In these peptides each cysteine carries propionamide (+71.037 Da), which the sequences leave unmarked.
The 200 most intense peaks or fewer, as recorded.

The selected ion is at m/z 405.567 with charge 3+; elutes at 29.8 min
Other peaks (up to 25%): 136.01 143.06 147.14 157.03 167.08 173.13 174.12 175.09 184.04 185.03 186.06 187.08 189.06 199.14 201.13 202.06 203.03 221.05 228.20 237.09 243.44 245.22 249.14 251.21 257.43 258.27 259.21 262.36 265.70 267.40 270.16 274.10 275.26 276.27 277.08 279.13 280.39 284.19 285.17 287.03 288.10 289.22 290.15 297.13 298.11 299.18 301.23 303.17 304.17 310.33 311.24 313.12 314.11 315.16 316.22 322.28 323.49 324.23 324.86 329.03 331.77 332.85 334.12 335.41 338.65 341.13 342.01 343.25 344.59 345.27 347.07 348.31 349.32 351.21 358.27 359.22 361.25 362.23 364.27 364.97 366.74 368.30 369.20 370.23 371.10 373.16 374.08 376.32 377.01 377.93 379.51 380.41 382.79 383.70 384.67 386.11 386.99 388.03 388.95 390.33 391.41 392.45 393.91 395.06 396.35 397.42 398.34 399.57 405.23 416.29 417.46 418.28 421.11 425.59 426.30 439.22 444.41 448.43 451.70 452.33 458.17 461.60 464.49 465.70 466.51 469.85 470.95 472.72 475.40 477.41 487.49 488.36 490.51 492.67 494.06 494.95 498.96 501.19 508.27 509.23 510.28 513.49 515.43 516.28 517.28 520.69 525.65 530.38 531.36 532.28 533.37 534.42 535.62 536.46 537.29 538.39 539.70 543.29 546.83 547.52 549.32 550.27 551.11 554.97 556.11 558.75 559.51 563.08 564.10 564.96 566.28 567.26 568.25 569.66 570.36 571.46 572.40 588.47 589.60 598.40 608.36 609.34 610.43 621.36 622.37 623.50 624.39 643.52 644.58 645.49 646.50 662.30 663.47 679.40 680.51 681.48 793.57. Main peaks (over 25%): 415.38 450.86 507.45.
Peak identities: 322.28 -> y5^2+, 415.38 -> y7^2+, 450.86 -> y8^2+, 507.45 -> y9^2+, 338.65 -> y9^3+, 564.10 -> y10^2+, 202.06 -> b2, 315.16 -> b3, 386.11 -> b4, 185.03 -> b2-NH3, 369.20 -> b4-NH3, 370.23 -> b4-NH3 isotope
Candidate sequences: {"SNLAGEINLKR": 0.99}
Modifications: none
Monoisotopic mass: 1213.6779 Da
Intensity explained: 63%
Residues whose order the peaks leave open: G5-E6, I7-R11

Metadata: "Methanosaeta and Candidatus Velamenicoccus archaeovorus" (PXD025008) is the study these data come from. Sample details: run type: fraction series; organism: Methanosaeta and Candidatus Velamenicoccus archaeovorus (enrichment culture); material: cells; medium: methanogenic medium with limonene as carbon source; fraction: gel slice 02. Proteins were digested with trypsin. The peptide ions were fragmented by CID; the mass spectrometer was LTQ Orbitrap Velos. Fragment masses are of low resolution, good to about 0.5 m/z.